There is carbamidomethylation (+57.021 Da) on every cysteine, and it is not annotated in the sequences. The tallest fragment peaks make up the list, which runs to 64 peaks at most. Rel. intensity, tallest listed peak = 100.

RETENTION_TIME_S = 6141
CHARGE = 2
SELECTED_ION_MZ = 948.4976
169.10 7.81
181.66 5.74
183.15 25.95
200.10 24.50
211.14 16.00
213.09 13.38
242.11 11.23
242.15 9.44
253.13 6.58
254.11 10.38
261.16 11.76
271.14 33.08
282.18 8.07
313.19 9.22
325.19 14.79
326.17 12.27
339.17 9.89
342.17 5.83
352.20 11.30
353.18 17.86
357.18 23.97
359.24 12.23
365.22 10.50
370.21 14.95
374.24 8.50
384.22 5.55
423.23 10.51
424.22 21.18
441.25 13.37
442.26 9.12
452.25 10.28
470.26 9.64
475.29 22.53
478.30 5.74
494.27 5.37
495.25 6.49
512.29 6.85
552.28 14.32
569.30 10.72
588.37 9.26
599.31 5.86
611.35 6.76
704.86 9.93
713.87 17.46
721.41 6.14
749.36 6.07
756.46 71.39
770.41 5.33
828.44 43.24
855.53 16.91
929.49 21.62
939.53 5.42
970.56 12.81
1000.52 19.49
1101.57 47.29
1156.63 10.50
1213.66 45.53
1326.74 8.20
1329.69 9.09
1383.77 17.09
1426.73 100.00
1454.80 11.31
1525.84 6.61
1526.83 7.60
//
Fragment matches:
359.24 → y3
828.44 → y7
929.49 → y8
1000.52 → y9
1101.57 → y10
1329.69 → y12
1426.73 → y13
713.87 → y13^2+
770.41 → y14^2+
357.18 → b4
470.26 → b5
704.86 → y13-H2O^2+
242.11 → b3-H2O
339.17 → b4-H2O
452.25 → b5-H2O
282.18 → internal API
326.17 → internal IPD
599.31 → internal PDITAT
Best match: TSAPIPDITATPAWDALR, 0.90
Modified residues: none; Calculated mass: 1894.9789 Da; Error: +0.9 ppm; Explained intensity: 37%; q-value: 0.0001; Source protein: Glucose-6-phosphate isomerase (pgi, P9WN69); Location: 2-19; Neutral mass: 1894.981 Da
Likely interfering peptide: QAAVAAGIGWDVPALTINK, 2+, precursor 948.02. Ions: b2 200.10, y2 261.16, b3 271.14, b4 370.21, y3 374.24, b5 441.25, y4 475.29, b7 569.30, y5 588.37, y7 756.46, y8 855.53, y9 970.56, y11 1213.66, y12 1326.74, y13 1383.77, y14 1454.80, y15 1525.84

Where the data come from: Taxon: Mycobacterium tuberculosis H37Rv. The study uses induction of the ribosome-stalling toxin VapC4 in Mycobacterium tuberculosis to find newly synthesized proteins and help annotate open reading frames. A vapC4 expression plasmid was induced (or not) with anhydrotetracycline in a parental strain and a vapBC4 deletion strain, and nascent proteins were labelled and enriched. Digestion enzyme: trypsin. The spectra were recorded on Orbitrap Eclipse.